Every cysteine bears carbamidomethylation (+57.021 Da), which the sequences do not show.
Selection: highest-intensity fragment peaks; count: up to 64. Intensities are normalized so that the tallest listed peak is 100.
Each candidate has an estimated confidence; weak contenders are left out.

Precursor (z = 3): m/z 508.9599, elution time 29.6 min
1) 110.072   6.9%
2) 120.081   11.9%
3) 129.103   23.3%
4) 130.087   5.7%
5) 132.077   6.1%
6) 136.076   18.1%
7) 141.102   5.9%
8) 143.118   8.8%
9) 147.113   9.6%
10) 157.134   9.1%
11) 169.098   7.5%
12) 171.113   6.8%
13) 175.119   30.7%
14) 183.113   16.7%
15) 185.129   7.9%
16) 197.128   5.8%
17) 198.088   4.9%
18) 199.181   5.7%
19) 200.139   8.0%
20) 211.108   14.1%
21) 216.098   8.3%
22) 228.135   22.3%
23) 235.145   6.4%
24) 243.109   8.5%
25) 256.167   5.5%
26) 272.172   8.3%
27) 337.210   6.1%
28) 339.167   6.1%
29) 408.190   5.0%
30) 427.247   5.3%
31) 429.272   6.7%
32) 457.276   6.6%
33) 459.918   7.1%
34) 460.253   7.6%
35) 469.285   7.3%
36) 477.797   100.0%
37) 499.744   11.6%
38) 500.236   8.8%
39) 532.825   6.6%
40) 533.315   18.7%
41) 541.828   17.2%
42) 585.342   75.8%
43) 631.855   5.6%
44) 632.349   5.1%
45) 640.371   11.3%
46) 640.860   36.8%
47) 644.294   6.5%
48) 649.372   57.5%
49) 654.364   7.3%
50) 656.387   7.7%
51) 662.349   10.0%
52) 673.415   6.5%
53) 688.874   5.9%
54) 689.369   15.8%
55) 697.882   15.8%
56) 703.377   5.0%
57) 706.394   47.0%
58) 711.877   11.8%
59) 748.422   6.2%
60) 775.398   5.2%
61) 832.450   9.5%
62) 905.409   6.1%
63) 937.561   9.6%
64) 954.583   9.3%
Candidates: {"LNQSQPAISAALRR": "99%"}
Mods: none | Theoretical neutral mass: 1523.8532 Da | Precursor mass error: +3.0 ppm | Explained intensity: 66% | Cleavages seen: 8 of 13 | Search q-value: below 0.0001 | Precursor neutral mass: 1523.858 Da | Residues whose order the peaks leave open: A7-I8, S9-R13
Fragment annotation:
141.102 internal PA-CO
157.134 internal AI-CO
169.098 internal PA
175.119 y1
185.129 internal AI
198.088 internal QS-H2O
200.139 a2
211.108 b2-NH3
216.098 internal QS
228.135 b2
243.109 internal NQ
256.167 internal AAL
337.210 y6²⁺
339.167 b3-NH3
429.272 y8²⁺
469.285 y9-NH3²⁺
477.797 y9²⁺
532.825 y10-H2O²⁺
533.315 y10-NH3²⁺
541.828 y10²⁺
585.342 y11²⁺
640.371 y12-H2O²⁺
640.860 y12-NH3²⁺
649.372 y12²⁺
656.387 y6-NH3
673.415 y6
697.882 y13-NH3²⁺
706.394 y13²⁺
937.561 y9-NH3
954.583 y9

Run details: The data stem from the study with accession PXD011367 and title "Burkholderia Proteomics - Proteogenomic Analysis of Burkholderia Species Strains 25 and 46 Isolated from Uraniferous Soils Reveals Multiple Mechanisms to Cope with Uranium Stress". organism=Burkholderia sp. H5.7(2011). Digestion: trypsin. Acquisition was done on Q Exactive.